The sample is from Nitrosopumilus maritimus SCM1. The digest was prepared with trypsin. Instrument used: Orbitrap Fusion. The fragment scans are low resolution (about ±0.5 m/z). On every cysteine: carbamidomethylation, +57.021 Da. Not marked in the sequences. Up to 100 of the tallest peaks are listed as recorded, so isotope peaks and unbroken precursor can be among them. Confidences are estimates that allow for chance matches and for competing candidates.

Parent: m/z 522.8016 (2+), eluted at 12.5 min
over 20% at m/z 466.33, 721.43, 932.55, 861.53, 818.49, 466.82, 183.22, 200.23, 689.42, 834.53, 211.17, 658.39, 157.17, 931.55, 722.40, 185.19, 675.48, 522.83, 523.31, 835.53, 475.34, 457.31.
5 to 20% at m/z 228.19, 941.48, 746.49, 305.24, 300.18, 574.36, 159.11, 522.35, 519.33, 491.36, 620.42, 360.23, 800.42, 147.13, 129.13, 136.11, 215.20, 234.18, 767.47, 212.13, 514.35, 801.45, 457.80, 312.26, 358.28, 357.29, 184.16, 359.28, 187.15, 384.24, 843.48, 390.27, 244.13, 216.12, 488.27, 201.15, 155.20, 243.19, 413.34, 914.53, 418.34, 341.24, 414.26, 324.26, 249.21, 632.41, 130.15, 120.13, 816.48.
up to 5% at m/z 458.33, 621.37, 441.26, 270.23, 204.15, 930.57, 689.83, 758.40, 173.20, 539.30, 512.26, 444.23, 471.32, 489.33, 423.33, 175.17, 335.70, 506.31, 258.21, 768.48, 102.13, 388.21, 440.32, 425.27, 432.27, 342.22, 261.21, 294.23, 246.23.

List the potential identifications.
LPITESVASK
Confidence: 99%

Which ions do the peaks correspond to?
y(1) 147.13
y(2) 234.18
y(3) 305.24
y(5) 491.36
y(6) 620.42
y(7) 721.43
y(8) 834.53
y(9) 931.55
y(9)(2+) 466.33
b(2) 211.17
b(3) 324.26
b(4) 425.27
y(1)-H2O 129.13
y(8)-H2O 816.48
y(9)-NH3 914.53
a(2) 183.22
y(6) M+1 621.37
y(8) M+1 835.53

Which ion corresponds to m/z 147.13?
m/z 147.13 represents y(1), namely the last residue (K), charge 1+.

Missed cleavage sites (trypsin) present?
None.

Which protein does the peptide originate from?
Glutamine--scyllo-inositol transaminase (Nmar_0132, A9A1R1), residues 326 to 335.

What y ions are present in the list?
y1, y2, y3, y5, y6, y7, y8 and y9.